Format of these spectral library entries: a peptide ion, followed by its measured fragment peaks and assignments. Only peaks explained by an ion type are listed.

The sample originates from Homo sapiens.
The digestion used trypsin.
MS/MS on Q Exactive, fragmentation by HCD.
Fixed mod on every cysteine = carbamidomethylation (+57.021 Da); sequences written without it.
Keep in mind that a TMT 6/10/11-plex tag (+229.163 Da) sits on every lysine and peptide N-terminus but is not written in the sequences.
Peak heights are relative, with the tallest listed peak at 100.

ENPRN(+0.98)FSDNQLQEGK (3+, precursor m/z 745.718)
230.170	100	tag ion
359.213	26	b1
363.708	5	b4²⁺
376.275	45	y1
421.222	48	b5²⁺
433.297	78	y2
445.259	7	a2
473.256	35	b2
544.329	5	y3-H2O
562.339	45	y3
595.785	96	b8²⁺
652.809	14	b9²⁺
673.372	22	y4-NH3
690.398	53	y4
708.323	7	b10-NH3²⁺
716.836	54	b10²⁺
739.709	6	precursor-H2O³⁺
740.041	27	precursor-NH3³⁺
773.378	21	b11²⁺
803.483	33	y5
824.412	29	b5-NH3
837.407	19	b12²⁺
901.930	6	b13²⁺
971.480	16	b6-NH3
1045.580	23	y7
1173.543	7	b8-NH3
1190.563	29	b8
1287.584	5	b9-NH3
1304.605	8	b9
Assignment confidence: 0.99

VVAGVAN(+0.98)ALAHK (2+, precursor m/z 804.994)
230.170	100	tag ion
301.244	17	a1
329.238	43	b1
376.275	41	y1
400.312	4	a2
428.308	41	b2
499.343	20	b3
513.333	33	y2
556.365	21	b4
584.372	29	y3
627.440	4	a5
655.433	14	b5
768.488	31	y5
841.497	31	b7
912.533	22	b8
954.556	19	y7
1025.615	19	b9
1096.660	7	b10
1110.639	7	y9
1181.682	20	y10
1280.755	8	y11
Assignment confidence: 0.99

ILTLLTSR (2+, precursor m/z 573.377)
158.092	15	y1-NH3
175.119	42	y1
189.087	4	int(TS)
197.129	6	int(LT-H2O)
215.139	10	int(LT)
227.175	4	int(LL)
230.170	100	tag ion
245.124	13	y2-NH3
262.151	7	y2
310.212	10	int(LTL-H2O)
315.259	35	a1
328.223	7	int(LTL)
343.254	50	b1
346.172	8	y3-NH3
363.198	6	y3
428.343	6	a2
456.338	36	b2
539.375	12	b3-H2O
557.386	35	b3
564.372	6	precursor-H2O²⁺
589.366	5	y5
642.476	4	a4
652.461	9	b4-H2O
670.470	33	b4
690.416	11	y6
783.553	16	b5
803.499	23	y7
Assignment confidence: 0.99

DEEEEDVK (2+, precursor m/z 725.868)
230.170	100	tag ion
345.198	29	b1
376.275	52	y1
474.241	10	b2
475.345	79	y2
590.369	14	y3
603.282	23	b3
716.866	10	precursor-H2O²⁺
732.321	11	b4
861.367	8	b5
976.395	76	b6
Assignment confidence: 0.99

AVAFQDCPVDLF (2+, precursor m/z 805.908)
120.081	24	F immonium
133.043	11	C(cam) immonium
166.086	5	y1
169.134	39	int(PV-CO)
197.129	16	int(PV)
201.124	28	int(DL-CO)
229.119	7	int(DL)
230.170	18	tag ion
244.093	8	int(QD)
273.213	8	a1
276.065	4	int(DC)
276.134	6	int(FQ)
279.171	6	y2
301.208	35	b1
312.155	85	int(PVD)
357.158	5	int(CPV)
372.280	11	a2
391.160	6	int(FQD)
400.276	46	b2
404.122	1	int(QDC)
425.240	4	int(PVDL)
443.317	6	a3
471.313	100	b3
472.185	8	int(DCPV)
590.320	1	y5
590.386	9	a4
618.382	62	b4
718.446	6	a5
746.441	27	b5
844.444	3	b6-NH3
861.467	77	b6
993.502	29	a7
1004.475	4	b7-NH3
1021.497	32	b7
Assignment confidence: 0.99